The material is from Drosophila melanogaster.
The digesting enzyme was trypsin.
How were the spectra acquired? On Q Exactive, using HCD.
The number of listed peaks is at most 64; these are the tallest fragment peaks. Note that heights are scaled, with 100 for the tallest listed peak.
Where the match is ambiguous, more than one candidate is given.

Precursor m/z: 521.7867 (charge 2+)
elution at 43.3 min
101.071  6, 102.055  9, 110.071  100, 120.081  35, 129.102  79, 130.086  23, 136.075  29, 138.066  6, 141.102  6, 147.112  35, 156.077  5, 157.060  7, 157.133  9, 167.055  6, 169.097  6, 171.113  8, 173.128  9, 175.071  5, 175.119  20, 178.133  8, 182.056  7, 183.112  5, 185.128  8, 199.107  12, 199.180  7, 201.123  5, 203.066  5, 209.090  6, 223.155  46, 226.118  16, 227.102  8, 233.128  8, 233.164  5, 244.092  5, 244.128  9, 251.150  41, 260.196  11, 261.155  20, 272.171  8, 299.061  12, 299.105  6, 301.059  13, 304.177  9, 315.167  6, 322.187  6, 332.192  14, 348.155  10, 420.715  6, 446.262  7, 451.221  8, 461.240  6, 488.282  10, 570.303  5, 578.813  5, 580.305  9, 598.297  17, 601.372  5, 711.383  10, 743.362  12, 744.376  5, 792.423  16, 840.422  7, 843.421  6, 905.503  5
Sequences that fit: {"HLAEFLANK": "99%"}
Modifications: none
Fragment annotation:
m/z 102.055: imm. E
m/z 110.071: imm. H
m/z 120.081: imm. F
m/z 129.102: y1-H2O
m/z 130.086: y1-NH3
m/z 147.112: y1
m/z 157.133: int. LA-CO
m/z 185.128: int. LA
m/z 223.155: a2
m/z 226.118: b4++
m/z 244.128: y2-NH3
m/z 251.150: b2
m/z 261.155: y2
m/z 304.177: b3-H2O
m/z 315.167: y3-NH3
m/z 322.187: b3
m/z 332.192: y3
m/z 348.155: int. AEF
m/z 461.240: int. LAEF
m/z 570.303: a5
m/z 598.297: b5
m/z 711.383: b6
m/z 792.423: y7
m/z 905.503: y8